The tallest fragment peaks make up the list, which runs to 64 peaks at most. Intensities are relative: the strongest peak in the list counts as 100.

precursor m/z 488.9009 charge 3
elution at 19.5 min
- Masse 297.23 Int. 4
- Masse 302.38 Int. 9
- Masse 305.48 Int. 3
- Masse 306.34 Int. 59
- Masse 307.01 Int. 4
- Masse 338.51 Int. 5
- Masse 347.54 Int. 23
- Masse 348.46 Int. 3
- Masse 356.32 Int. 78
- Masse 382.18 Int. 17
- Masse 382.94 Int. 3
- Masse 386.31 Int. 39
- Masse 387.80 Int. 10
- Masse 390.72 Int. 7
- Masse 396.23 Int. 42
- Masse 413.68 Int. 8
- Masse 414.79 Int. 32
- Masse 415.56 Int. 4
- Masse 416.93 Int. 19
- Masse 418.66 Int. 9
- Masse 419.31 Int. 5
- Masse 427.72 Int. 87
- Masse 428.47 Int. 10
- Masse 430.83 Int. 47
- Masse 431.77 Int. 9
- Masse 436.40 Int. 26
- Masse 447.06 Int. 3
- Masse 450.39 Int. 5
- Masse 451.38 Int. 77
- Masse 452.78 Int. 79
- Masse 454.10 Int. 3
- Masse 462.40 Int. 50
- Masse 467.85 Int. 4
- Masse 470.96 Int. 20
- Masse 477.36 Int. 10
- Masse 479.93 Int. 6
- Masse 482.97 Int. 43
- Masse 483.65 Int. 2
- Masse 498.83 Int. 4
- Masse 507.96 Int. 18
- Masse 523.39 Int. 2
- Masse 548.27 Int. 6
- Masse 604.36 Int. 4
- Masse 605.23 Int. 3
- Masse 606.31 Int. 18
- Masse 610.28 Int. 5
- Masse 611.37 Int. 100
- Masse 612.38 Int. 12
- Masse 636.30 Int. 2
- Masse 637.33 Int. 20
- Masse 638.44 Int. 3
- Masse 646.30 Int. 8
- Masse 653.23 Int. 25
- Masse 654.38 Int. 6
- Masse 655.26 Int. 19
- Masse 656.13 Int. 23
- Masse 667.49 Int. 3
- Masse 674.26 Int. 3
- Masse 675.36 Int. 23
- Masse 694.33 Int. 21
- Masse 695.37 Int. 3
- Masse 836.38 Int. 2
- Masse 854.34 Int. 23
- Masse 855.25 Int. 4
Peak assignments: 451.38 [y1+]; 611.37 [y2+]; 306.34 [y2++]; 386.31 [y3++]; 414.79 [y4++]; 523.39 [y6++]; 477.36 [b2+]; 637.33 [b3+]; 694.33 [b4+]; 347.54 [b4++]; 854.34 [b5+]; 427.72 [b5++]; 507.96 [b6++]; 836.38 [b5-H2O+]; 418.66 [b5-H2O++]; 482.97 [prec-H2O+++]; 612.38 [y2+ isotope]; 638.44 [b3+ isotope]; 695.37 [b4+ isotope]; 855.25 [b5+ isotope]
Peptide call: [TMTpro]-DGC[Carbamidomethyl]GC[Carbamidomethyl]C[Carbamidomethyl]K[TMTpro]
P(correct): 99%
Elemental formula: C45[13C]14H99N13[15N]4O19S3
Calculated monoisotopic mass: 1463.6816 Da
Explained intensity: 48%
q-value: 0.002
Neutral mass: 1463.681 Da
Order not fixed by the main ion series: none

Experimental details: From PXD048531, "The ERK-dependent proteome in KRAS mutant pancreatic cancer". Origin (species): Homo sapiens. The sample: material: cultured cells; health: pancreatic ductal adenocarcinoma (KRAS mutant); extract: total peptides (global proteome); multiplexed conditions: SCH772984 1 uM vs vehicle (DMSO), 1 h and 24 h; fraction: 16. Digestion enzyme: trypsin. Precursors were fragmented using CID; instrument: Orbitrap Fusion Lumos. Fragment tolerance: 0.5 m/z.